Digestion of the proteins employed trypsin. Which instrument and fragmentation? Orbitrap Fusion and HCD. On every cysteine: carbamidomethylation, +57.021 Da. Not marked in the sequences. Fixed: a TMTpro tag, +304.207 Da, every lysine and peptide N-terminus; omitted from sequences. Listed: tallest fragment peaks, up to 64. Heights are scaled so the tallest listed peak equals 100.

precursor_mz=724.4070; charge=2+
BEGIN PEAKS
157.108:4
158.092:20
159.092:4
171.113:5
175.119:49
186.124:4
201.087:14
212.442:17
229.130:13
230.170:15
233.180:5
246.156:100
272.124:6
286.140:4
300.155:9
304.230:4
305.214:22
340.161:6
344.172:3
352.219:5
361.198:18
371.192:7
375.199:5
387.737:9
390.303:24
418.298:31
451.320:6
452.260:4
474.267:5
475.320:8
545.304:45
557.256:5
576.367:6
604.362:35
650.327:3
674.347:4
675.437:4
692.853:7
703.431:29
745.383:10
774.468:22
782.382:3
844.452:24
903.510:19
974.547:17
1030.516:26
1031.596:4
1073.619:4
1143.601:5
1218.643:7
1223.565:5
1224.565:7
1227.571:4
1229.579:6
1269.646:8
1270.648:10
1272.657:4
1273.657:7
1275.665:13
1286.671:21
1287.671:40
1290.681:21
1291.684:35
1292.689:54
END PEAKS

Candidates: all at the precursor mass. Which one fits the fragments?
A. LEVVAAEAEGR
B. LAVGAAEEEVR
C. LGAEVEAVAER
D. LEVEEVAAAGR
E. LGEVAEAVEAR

Which one? E, LGEVAEAVEAR. Count the b and y ions that match: 3 for A, 3 for B, 12 for C, 3 for D and 17 for E.

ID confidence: very strong, 99%
Peaks accounted for:
ion	m/z
y1-H2O+	157.108
y1-NH3+	158.092
VA internal	171.113
y1+	175.119
AE internal	201.087
y2-NH3+	229.130
y2+	246.156
AEA internal	272.124
GEV internal	286.140
EVA internal	300.155
cleaved tag	305.214
VAEA internal	371.192
y3+	375.199
a1+	390.303
b1+	418.298
y4+	474.267
b2+	475.320
y5+	545.304
a3+	576.367
b3+	604.362
y6+	674.347
a4+	675.437
b4+	703.431
y7+	745.383
b5+	774.468
y8+	844.452
b6+	903.510
b7+	974.547
y10+	1030.516
b8+	1073.619